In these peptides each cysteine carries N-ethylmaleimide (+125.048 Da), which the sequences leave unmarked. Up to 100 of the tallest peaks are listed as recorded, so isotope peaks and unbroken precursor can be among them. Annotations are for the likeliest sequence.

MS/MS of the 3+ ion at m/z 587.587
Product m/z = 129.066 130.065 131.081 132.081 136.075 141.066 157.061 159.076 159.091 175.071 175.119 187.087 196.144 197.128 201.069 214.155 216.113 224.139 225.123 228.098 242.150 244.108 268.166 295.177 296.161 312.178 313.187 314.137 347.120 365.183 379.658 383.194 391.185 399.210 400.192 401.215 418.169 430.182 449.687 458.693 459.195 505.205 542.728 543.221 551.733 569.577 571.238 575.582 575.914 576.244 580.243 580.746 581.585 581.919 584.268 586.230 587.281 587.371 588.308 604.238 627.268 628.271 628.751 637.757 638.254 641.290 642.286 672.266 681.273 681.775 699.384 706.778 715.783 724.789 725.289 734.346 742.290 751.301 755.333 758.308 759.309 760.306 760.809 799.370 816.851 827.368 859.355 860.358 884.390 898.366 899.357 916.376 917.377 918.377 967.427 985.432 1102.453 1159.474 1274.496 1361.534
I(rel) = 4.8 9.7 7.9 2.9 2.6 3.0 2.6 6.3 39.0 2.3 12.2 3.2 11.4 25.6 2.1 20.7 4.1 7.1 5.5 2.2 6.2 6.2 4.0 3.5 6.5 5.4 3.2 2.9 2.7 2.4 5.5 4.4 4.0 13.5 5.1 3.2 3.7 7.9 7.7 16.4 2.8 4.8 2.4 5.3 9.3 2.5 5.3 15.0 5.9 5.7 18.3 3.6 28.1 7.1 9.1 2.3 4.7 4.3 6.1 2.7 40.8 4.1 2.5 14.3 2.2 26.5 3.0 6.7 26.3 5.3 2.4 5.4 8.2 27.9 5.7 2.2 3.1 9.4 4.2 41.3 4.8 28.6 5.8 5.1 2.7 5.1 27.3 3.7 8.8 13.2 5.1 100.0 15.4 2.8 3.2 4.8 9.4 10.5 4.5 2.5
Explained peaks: y1 +R = 175.119, y2 +H = 312.178, y3 +S = 399.210, y4 +C = 627.268, y4 2+ = 314.137, y5 +M = 758.308, y5 2+ = 379.658, y6 +T = 859.355, y6 2+ = 430.182, y7 +G = 916.376, y7 2+ = 458.693, y8 +W = 1102.453, y8 2+ = 551.733, y9 +G = 1159.474, y9 2+ = 580.243, y10 +D = 1274.496, y10 2+ = 637.757, y11 +S = 1361.534, y11 2+ = 681.273, y12 2+ +S = 724.789, y13 2+ +A = 760.306, y14 2+ +L = 816.851, b2 +QL = 242.150, b3 +A = 313.187, y7-H2O = 898.366, y7-NH3 = 899.357, y7-H2O 2+ = 449.687, y8-H2O 2+ = 542.728, y8-NH3 2+ = 543.221, y9-H2O 2+ = 571.238, y10-H2O 2+ = 628.751, y11-H2O 2+ = 672.266, y12-H2O 2+ = 715.783, y13-H2O 2+ = 751.301, b2-H2O = 224.139, b2-NH3 = 225.123, b3-H2O = 295.177, b3-NH3 = 296.161, b4-NH3 = 383.194, b6-H2O = 584.268, b7-H2O = 641.290, b8-H2O = 827.368, b9-H2O = 884.390, b10-H2O = 985.432, a2 = 214.155, prec-H2O 3+ = 581.585, internal AS-CO = 131.081, internal AS-H2O = 141.066, internal SS-H2O = 157.061, internal AS = 159.076, internal SS = 175.071, internal GW-CO = 216.113, internal GW = 244.108, internal SSDG = 347.120, Imm-W = 159.091, y7 2+ 13C = 459.195, y9 2+ 13C = 580.746, prec-H2O 3+ 13C = 581.919, y4 13C = 628.271, y10 2+ 13C = 638.254, y11 2+ 13C = 681.775, y12 2+ 13C = 725.289, y5 13C = 759.309, y13 2+ 13C = 760.809, y6 13C = 860.358, y7 13C = 917.377, y7 13C2 = 918.377
Candidate peptides:
1. QLASSDGWGTMCSHR	almost certain, 99%
Modifications: only the fixed ones
Molecular formula: C72H109N23O25S2
Theoretical neutral mass: 1759.7406 Da
Share of listed intensity explained: 82%
Backbone bonds with an ion: 14 of 14
Measured neutral mass: 1759.739 Da
Specificity: one end was not made by the enzyme

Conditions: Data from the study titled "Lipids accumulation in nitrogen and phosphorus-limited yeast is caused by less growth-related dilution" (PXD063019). Species listed for the study: Yarrowia lipolytica and Rhodotorula toruloides. Sample details: strain: IFO0880; material: cells; method: label-free data-dependent acquisition, Orbitrap Fusion Lumos. The enzyme used for digestion was trypsin. Frag. method: HCD.